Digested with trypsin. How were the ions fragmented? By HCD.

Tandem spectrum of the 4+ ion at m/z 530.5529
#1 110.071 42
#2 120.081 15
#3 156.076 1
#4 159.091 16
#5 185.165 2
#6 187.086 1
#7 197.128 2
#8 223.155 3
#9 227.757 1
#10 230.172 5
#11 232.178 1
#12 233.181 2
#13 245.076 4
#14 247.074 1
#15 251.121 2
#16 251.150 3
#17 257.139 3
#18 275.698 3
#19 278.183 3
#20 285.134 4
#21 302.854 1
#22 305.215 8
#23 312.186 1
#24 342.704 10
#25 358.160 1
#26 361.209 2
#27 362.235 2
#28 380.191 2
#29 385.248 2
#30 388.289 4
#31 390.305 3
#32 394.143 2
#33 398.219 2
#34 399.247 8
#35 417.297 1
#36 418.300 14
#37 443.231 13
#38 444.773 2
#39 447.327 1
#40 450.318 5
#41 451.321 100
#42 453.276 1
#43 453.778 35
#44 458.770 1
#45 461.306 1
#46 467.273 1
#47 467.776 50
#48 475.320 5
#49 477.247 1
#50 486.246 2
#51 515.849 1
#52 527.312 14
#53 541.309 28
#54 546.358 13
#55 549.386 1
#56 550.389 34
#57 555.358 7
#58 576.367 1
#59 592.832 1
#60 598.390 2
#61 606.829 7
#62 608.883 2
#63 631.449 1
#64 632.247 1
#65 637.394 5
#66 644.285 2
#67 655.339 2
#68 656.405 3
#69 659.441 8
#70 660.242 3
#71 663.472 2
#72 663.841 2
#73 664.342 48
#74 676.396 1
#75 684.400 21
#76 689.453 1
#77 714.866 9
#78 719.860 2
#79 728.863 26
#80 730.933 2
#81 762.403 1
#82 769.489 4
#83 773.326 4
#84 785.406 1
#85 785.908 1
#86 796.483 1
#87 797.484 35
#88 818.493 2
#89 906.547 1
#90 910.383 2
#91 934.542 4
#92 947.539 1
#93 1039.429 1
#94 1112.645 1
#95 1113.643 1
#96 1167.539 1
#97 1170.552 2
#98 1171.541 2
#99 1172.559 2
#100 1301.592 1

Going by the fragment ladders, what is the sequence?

In neutral form, the 4+ precursor at m/z 530.5529 has a mass of 2118.182 Da.

y series, C-terminal end first, starting from the mass of water plus a proton (19.018):
y1 451.321: +432.303 = K(+304.21)
y2 550.389: +99.068 = V
y3 663.472: +113.083 = L/I
Delta mass, final y ion to intact peptide (MH+): 1455.72 = an unread stretch

The b ions, taken from the N-terminus, build up from a proton (1.007):
b1 418.300: +417.293 = L/I with the terminal +304.21
b2 555.358: +137.058 = H
b3 684.400: +129.042 = E
b4 797.484: +113.084 = L/I
b5 934.542: +137.058 = H

Joining the ladders at b 934.542 and y 663.472: 522.18 = an unread stretch

Combined: [+304.2071]-LHELH[gap 522.18]LVK[+304.2071]. These steps give only the mass of each gap. Read L as L or I.

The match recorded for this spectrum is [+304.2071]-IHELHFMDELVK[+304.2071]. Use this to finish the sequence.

FMDE accounts for the 522.18 gap (calc. 522.178).
The peptide's calculated mass is 2118.179 Da.

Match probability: 99%
Fragment ions: 110.071 = imm. H | 120.081 = imm. F | 223.155 = int LH-CO | 245.076 = int DE | 247.074 = int MD | 251.150 = int LH | 257.139 = int HF-CO | 275.698 = y2++ | 278.183 = b2++ | 285.134 = int HF | 305.215 = intact tag | 312.186 = b5+++ | 342.704 = b3++ | 358.160 = int DEL | 361.209 = b6+++ | 380.191 = int HEL | 390.305 = a1 | 394.143 = int FMD | 398.219 = int LHF | 399.247 = b4++ | 418.300 = b1 | 443.231 = b8+++ | 451.321 = y1 | 458.770 = b5-H2O++ | 467.776 = b5++ | 486.246 = b9+++ | 541.309 = b6++ | 550.389 = y2 | 555.358 = b2 | 606.829 = b7++ | 655.339 = b8-H2O++ | 656.405 = a3 | 663.472 = y3 | 664.342 = b8++ | 684.400 = b3 | 719.860 = b9-H2O++ | 728.863 = b9++ | 769.489 = a4 | 785.406 = b10++ | 785.908 = b10++ 13C | 797.484 = b4 | 906.547 = a5 | 934.542 = b5